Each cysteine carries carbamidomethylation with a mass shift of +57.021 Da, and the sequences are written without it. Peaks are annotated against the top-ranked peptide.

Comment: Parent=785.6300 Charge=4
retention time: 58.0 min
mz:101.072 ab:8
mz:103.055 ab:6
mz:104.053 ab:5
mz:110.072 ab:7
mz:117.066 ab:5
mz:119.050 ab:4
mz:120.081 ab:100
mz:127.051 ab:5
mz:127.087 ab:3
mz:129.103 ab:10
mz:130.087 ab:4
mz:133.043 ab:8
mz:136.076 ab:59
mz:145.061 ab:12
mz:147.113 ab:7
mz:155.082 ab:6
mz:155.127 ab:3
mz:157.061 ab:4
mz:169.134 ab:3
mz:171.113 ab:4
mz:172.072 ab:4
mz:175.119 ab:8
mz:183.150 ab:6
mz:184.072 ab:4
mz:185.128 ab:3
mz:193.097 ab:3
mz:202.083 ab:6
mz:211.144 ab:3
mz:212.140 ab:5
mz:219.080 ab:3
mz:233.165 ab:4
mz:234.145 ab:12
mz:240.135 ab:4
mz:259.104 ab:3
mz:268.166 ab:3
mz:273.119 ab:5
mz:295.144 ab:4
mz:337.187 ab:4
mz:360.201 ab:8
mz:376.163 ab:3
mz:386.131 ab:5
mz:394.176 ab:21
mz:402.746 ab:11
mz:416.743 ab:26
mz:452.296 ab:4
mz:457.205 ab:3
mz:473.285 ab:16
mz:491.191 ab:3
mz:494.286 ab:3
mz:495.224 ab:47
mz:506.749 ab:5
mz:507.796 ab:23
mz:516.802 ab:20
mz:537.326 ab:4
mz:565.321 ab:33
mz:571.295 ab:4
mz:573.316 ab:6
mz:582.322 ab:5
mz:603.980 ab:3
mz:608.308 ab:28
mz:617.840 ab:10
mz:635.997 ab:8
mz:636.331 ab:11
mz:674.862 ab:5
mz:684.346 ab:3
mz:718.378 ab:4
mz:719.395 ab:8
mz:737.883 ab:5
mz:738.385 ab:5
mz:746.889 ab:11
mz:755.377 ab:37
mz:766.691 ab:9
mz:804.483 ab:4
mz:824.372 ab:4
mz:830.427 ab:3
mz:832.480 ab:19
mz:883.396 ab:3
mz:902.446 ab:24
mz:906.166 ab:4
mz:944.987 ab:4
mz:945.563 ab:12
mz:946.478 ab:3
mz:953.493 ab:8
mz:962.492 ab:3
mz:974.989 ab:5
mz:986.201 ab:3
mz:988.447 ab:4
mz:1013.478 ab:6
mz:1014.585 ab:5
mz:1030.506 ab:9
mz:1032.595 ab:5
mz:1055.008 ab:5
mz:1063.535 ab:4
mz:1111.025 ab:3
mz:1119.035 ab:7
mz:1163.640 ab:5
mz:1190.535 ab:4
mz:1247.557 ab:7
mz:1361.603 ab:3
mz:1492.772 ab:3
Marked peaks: imm(Q) = 101.072; imm(M) = 104.053; imm(H) = 110.072; int. SG-CO = 117.066; imm(F) = 120.081; int. SG-H2O = 127.051; b2-NH3++ = 127.087; y1-H2O = 129.103; y1-NH3 = 130.087; imm(C(cam)) = 133.043; int. SG = 145.061; y1 = 147.113; int. PG = 155.082; int. GL = 171.113; int. NG = 172.072; int. NS-H2O = 184.072; int. NS = 202.083; int. SM = 219.080; y2 = 234.145; int. NSG = 259.104; int. PGL = 268.166; int. ANS = 273.119; int. FF = 295.144; b7++ = 360.201; y3-H2O = 376.163; y3 = 394.176; b8++ = 416.743; int. PSTNG = 457.205; b9++ = 473.285; b4 = 494.286; y4 = 495.224; y8-H2O++ = 506.749; b10-H2O++ = 507.796; b10++ = 516.802; a5 = 537.326; b5 = 565.321; b11-H2O++ = 573.316; b11++ = 582.322; y5 = 608.308; b12++ = 617.840; b13++ = 674.862; b14++ = 718.378; b7 = 719.395; b15-H2O++ = 737.883; b15-H2O++ 13C = 738.385; b15++ = 746.889; y6 = 755.377; a8 = 804.483; b8 = 832.480; y7 = 902.446; b9 = 945.563; b19++ = 946.478; b20++ = 974.989; y8-NH3 = 1013.478; b10-H2O = 1014.585; y8 = 1030.506; b10 = 1032.595; b21++ = 1055.008; b22++ = 1119.035; b11 = 1163.640; y9 = 1190.535; y10 = 1247.557; y11 = 1361.603; b15 = 1492.772
Top hit: LRHSAPGLLSMANSGPSTNGCQFFITCSK as its M+1 isotope, probability 90%
Theoretical neutral mass: 3137.4845 Da; From protein: Peptidyl-prolyl cis-trans isomerase H (PPIH, O43447); Organism: Homo sapiens; Measured neutral mass: 3138.491 Da (M+1 peak)

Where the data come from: The sample originates from Homo sapiens. Conditions of this sample: strain: HEK293; material: cells; method: SILAC labelling; fraction: 01. Enzyme: trypsin. The experiment used HCD for fragmentation.